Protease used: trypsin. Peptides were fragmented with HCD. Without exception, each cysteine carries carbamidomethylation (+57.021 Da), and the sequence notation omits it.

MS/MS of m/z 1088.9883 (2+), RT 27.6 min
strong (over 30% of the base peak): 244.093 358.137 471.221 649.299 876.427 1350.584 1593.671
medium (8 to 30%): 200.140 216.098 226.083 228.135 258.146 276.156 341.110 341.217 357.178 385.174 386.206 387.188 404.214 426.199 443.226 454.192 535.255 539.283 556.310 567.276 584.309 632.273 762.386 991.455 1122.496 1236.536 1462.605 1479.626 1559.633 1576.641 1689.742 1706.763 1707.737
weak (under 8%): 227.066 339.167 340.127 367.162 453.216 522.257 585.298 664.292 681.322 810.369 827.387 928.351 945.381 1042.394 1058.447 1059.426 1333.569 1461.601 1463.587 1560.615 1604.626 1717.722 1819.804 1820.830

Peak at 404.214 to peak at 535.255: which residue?
The difference is 131.041, which corresponds to methionine (M), residue mass 131.040.

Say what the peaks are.
276.16: y2 | 404.21: y3 | 535.26: y4 | 649.30: y5 | 762.39: y6 | 876.43: y7 | 991.46: y8 | 1122.50: y9 | 1236.54: y10 | 1350.58: y11 | 1479.63: y12 | 1593.67: y13 | 1706.76: y14 | 244.09: b2 | 358.14: b3 | 471.22: b4 | 584.31: b5 | 827.39: b7 | 258.15: y2-H2O | 386.21: y3-H2O | 387.19: y3-NH3 | 632.27: y5-NH3 | 1462.61: y12-NH3 | 1576.64: y13-NH3 | 226.08: b2-H2O | 227.07: b2-NH3 | 340.13: b3-H2O | 341.11: b3-NH3 | 454.19: b4-NH3 | 567.28: b5-NH3 | 681.32: b6-NH3 | 810.37: b7-NH3 | 216.10: a2 | 443.23: a4 | 556.31: a5 | 200.14: int(NL-CO) | 228.14: int(NL) | 339.17: int(ENL-H2O) | 341.22: int(NLL) | 357.18: int(ENL)

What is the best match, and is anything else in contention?
NENLLNENNMDNINMQEK
Chance of being right: 99%

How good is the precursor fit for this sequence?
We calculate m/z 1088.9835, so the error is +4.4 ppm.

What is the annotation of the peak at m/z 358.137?
Identity of m/z 358.137: b3 - the first 3 residues (NEN), charge 1+.